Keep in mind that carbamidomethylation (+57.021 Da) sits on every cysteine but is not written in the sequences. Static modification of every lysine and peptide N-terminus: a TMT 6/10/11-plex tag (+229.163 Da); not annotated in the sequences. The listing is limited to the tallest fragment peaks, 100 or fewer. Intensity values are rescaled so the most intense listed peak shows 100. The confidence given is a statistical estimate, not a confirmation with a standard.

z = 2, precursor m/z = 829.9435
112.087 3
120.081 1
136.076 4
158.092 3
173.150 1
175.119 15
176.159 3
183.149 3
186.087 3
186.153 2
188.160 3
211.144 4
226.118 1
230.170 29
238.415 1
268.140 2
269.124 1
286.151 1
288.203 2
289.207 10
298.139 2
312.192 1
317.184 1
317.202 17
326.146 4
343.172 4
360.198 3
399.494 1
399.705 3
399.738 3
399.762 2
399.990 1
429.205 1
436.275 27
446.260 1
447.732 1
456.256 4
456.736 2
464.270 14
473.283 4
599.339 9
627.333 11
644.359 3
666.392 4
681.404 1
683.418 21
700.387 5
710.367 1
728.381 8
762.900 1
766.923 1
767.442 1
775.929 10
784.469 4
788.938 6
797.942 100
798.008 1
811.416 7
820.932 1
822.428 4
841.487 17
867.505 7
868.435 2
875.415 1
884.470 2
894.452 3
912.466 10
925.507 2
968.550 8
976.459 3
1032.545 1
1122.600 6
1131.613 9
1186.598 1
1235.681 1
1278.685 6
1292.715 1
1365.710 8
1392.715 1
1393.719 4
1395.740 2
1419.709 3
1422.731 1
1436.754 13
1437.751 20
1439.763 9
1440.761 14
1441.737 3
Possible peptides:
1. SFYTM[+15.9949]TPLLGQR | high, 99%
Modifications: oxidation on M5
Chemical formula: C72[13C]4H120N17[15N]O21S
Calculated monoisotopic mass: 1657.8701 Da
Explained intensity: 67%
Backbone bonds with an ion: 9 of 11
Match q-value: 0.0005
Species: Rattus norvegicus
Measured neutral mass: 1657.872 Da
Peaks accounted for:
* 112.09 = imm. R-NH3
* 120.08 = imm. F
* 136.08 = imm. Y
* 158.09 = y1-NH3
* 175.12 = y1
* 230.17 = cleaved tag
* 286.15 = y2-NH3
* 289.21 = a1
* 312.19 = internal-TPL
* 317.20 = b1
* 343.17 = y3-NH3
* 360.20 = y3
* 436.28 = a2
* 446.26 = b2-H2O
* 456.26 = y4-NH3
* 464.27 = b2
* 473.28 = y4
* 599.34 = a3
* 627.33 = b3
* 666.39 = y6-NH3
* 683.42 = y6
* 700.39 = a4
* 710.37 = b4-H2O
* 728.38 = b4
* 767.44 = y7-NH3
* 784.47 = y7
* 797.94 = parent-CH4SO++
* 811.42 = b5-CH4SO
* 820.93 = parent-H2O++
* 867.51 = y8-CH4SO
* 875.42 = b5
* 912.47 = b6-CH4SO
* 968.55 = y9-CH4SO
* 976.46 = b6
* 1032.55 = y9
* 1122.60 = b8-CH4SO
* 1131.61 = y10-CH4SO
* 1186.60 = b8
* 1235.68 = b9-CH4SO
* 1278.69 = y11-CH4SO
* 1292.72 = b10-CH4SO

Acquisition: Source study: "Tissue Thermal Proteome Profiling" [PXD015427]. organism=Rattus norvegicus. Proteolysis: trypsin. Which instrument and fragmentation? Q Exactive and HCD.